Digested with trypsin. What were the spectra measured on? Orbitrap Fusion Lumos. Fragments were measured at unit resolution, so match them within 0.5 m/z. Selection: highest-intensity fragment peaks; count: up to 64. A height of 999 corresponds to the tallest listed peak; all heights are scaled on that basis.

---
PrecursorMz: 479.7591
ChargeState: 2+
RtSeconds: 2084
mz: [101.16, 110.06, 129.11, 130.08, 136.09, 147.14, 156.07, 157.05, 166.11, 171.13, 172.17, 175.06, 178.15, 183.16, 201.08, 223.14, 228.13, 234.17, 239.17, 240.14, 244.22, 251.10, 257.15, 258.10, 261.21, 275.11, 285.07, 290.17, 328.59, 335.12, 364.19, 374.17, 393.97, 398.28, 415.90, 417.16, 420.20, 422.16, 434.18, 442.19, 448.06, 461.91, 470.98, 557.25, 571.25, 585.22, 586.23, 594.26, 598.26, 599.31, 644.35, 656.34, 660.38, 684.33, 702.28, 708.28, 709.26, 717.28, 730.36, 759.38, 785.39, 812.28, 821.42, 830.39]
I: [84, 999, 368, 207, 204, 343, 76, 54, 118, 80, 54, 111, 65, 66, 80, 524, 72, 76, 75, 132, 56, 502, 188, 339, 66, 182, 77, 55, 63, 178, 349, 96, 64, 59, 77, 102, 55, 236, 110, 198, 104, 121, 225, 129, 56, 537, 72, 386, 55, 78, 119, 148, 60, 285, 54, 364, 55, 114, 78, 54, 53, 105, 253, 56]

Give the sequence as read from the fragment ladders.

Precursor: m/z 479.7591; charge: 2+; neutral mass: 957.504 Da.

The y series goes from the C-terminus, and its starting value is water plus a proton (19.018):
y1 147.14: +128.12 = K/Q
y2 275.11: +127.97 = K/Q
y3 374.17: +99.06 = V
y 708.28: +334.11 = an unread stretch
y 821.42: +113.14 = L/I
MH+ - last y ion: 137.09 = H

b-ion ladder, read starting at the N-terminus, from a single proton (1.007):
b2 251.10: +250.09 = a gap that may be H + L/I, or S + Y (this step gives no order)
b4 422.16: +171.06 = a gap that may be G + N (this step gives no order)
b5 585.22: +163.06 = Y
b6 684.33: +99.11 = V
b7 812.28: +127.95 = K/Q
From the final b ion to the full peptide (MH+, water subtracted): 128.22 = K/Q

That gives HL[171.06 Da]YV(K/Q)(K/Q); these steps do not settle the rest. L is written for L/I.

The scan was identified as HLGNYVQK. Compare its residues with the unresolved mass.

171.06: GN, 171.064 by calculation
Whole peptide: calculated 957.503 Da, measured 957.504.

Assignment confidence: 99%
Fragment matches: 585.22 -> b5, 223.14 -> a2, 251.10 -> b2, 129.11 -> y1-H2O, 708.28 -> y6, 147.14 -> y1, 258.10 -> y2-NH3, 684.33 -> b6, 821.42 -> y7, 422.16 -> b4, 470.98 -> prec-H2O++, 136.09 -> imm Y, 257.15 -> y2-H2O, 275.11 -> y2, 656.34 -> a6, 557.25 -> a5, 812.28 -> b7, 374.17 -> y3, 586.23 -> b5 M+1, 709.26 -> y6 M+1, 290.17 -> b3-H2O